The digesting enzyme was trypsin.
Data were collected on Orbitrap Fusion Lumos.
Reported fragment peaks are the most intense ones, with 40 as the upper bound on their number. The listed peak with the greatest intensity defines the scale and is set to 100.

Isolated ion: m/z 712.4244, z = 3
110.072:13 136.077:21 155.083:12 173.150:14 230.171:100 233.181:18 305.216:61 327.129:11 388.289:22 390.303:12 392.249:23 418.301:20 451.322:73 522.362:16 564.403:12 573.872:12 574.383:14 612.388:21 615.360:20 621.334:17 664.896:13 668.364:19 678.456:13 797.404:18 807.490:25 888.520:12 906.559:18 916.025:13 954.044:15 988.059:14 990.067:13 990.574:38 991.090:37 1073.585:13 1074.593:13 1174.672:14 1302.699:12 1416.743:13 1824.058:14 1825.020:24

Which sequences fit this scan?
(tmtpro)-SFEEK(tmtpro)VENLK(tmtpro)
Confidence: 0.99

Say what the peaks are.
mz,ion
451.322,y1
305.216,cleaved tag
807.490,y4
392.249,b1
615.360,b5^2+
668.364,b3
906.559,y5
797.404,b4
664.896,b6^2+
678.456,y3
564.403,y2

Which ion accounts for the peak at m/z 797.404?
The ion at m/z 797.404 is b4, corresponding to the first 4 residues (SFEE), charge 1+.

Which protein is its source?
Tumor protein D52 (Tpd52, Q62393), residues 175 to 184.

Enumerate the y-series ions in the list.
y1, y2, y3, y4 and y5.